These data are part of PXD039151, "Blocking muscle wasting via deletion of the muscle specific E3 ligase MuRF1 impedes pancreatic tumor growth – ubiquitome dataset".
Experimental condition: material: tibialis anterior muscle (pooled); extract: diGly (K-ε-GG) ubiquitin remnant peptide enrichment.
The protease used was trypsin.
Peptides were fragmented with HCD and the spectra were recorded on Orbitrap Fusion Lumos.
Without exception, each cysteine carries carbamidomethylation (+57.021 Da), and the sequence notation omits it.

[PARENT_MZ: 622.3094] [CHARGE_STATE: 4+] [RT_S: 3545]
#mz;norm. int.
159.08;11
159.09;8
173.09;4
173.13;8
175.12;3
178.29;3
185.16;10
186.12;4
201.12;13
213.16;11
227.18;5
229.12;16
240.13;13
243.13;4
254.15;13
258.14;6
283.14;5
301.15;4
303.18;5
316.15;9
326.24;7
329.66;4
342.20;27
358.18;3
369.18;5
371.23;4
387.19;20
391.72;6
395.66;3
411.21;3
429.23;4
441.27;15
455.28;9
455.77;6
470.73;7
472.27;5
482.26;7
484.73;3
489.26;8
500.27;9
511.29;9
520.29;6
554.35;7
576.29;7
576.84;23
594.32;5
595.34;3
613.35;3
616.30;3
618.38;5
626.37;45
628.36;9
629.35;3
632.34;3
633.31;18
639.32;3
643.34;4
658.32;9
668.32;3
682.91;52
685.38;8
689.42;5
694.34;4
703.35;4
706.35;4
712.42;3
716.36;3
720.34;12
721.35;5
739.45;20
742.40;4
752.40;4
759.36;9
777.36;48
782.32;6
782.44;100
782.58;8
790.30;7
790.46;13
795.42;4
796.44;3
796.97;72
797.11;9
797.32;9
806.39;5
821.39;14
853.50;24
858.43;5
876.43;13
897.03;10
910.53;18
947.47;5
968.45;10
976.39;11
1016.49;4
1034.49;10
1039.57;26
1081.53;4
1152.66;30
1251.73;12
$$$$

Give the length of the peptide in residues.
21 amino acid residues.

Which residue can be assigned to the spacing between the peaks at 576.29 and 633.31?
The spacing of 57.02 matches glycine (G), whose residue mass is 57.02.

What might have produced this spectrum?
GKDPLM(+15.99)YFIEK(+114.04)SAVGSGSWQR (prob. 99%)

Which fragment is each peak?
ion	m/z
y7	777.36
y5	633.31
b7	821.39
y8	876.43
int(SAV-H2O)	240.13
y6	720.34
y10	1034.49
b8	968.45
b6	658.32
y7-H2O	759.36
b5	511.29
imm. W	159.09
y3	489.26
y4	576.29
int(SAV)	258.14
y9	947.47
y8-H2O	858.43
b6-CH4SO	594.32
y2	303.18
b3-H2O	283.14
b3	301.15
b9	1081.53
b6^2+	329.66
y12^2+	703.35
b2	186.12
y10-H2O	1016.49
y12-H2O^2+	694.34
y1	175.12
int(PLM(+15.99))	358.18
int(FIEK(+114.04))	632.34
b8^2+	484.73
Likely also present: ASIDILVIEKPGPPSSIK [z=3] - b2 159.08, b4 387.19, b5 500.27, b6 613.35, y6 628.36, b7 712.42, y8 782.44, y9 910.53, y10 1039.57, y11 1152.66, y12 1251.73